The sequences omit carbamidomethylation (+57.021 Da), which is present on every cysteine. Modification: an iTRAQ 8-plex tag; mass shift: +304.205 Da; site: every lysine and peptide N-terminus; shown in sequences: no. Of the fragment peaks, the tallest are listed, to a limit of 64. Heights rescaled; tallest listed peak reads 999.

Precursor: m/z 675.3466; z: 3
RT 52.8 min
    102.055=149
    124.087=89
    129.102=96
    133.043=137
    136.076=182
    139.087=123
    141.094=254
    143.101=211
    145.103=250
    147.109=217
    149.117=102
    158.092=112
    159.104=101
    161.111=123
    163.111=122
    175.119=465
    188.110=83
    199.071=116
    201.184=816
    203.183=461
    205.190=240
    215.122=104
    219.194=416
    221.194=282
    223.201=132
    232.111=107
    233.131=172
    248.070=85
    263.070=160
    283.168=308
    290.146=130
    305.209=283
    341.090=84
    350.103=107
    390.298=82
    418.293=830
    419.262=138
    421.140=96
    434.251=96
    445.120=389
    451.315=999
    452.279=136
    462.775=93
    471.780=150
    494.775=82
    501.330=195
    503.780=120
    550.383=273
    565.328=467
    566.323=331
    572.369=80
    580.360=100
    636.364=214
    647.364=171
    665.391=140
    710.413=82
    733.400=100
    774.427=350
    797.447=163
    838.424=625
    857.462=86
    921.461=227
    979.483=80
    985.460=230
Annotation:
m/z 451.315: y1 +K
m/z 550.383: y2 +V
m/z 710.413: y3 +C
m/z 797.447: y4 +S
m/z 418.293: b1 +L
m/z 565.328: b2 +M(+15.99)
m/z 636.364: b3 +A
m/z 838.424: b5 +SD
m/z 985.460: b6 +M(+15.99)
m/z 501.330: b2-CH4SO
m/z 572.369: b3-CH4SO
m/z 774.427: b5-CH4SO
m/z 921.461: b6-CH4SO
m/z 390.298: a1
m/z 350.103: internal-SDM(+15.99)
m/z 421.140: internal-M(+15.99)ASD
m/z 102.055: imm(E)
m/z 133.043: imm(C(cam))
m/z 305.209: cleaved tag
m/z 566.323: b2 isotope
Proposed sequence: LM(+15.99)ASDM(+15.99)IESCVK
Est. probability: 99%
Modified residues: oxidation on M2 and oxidation on M6; Molecular formula: C70[13C]14H146N20[15N]2O28S3; Cleavages seen: 9 of 11; From protein: Calcium-dependent secretion activator 1 (Cadps, Q62717); Residues: 1034-1045; Observed mass: 2023.018 Da

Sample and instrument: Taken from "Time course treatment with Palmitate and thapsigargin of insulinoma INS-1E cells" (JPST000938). Sample origin: Rattus rattus. The proteins underwent trypsin digestion. Acquisition details: instrument LTQ Orbitrap Velos, fragmentation HCD.